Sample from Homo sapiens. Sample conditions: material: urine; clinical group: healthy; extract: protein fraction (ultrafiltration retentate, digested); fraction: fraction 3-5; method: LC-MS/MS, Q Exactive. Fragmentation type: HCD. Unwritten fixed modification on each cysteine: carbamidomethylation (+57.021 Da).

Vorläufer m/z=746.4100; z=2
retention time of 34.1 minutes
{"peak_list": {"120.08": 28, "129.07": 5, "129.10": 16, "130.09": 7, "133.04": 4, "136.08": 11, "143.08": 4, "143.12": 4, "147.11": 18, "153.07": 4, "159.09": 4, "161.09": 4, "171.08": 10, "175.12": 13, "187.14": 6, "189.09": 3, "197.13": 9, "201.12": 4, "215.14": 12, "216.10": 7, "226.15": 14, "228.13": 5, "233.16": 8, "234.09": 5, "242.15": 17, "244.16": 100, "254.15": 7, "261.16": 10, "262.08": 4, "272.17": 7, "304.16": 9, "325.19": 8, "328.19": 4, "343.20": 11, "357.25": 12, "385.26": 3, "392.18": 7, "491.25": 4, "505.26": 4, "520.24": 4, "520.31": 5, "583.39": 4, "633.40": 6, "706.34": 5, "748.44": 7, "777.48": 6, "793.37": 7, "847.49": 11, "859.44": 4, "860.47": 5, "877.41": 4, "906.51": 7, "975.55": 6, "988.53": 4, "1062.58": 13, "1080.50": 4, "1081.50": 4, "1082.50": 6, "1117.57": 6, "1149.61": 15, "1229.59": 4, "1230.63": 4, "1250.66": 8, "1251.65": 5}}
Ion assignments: 147.11 y1 +K; 244.16 y2 +P; 357.25 y3 +I; 520.31 y4 +Y; 633.40 y5 +L; 847.49 y7 +VD; 975.55 y8 +Q; 1062.58 y9 +S; 1149.61 y10 +S; 1250.66 y11 +T; 129.07 b2 +AG; 242.15 b3 +L; 343.20 b4 +T; 129.10 y1-H2O; 130.09 y1-NH3; 226.15 y2-H2O; 325.19 b4-H2O; 1230.63 b12-H2O; 161.09 int TS-CO; 171.08 int TS-H2O; 187.14 int LT-CO; 189.09 int TS; 197.13 int LT-H2O; 215.14 int LT; 216.10 int SQ; 228.13 int QV; 328.19 int VDL; 392.18 int DLY; 491.25 int VDLY; 505.26 int DLYI; 136.08 imm Y
Possible sequences:
1. AGLTSSQVDLYIPK - 0.99
Modified residues: none
Molecular formula: C67H110N16O22
Theoretical neutral mass: 1490.7981 Da
Precursor mass error: +4.9 ppm
Bond coverage: 11 of 13
Taxon: Homo sapiens
Neutral mass: 1490.805 Da
Order not shown by the fragments: A1-G2, V8-D9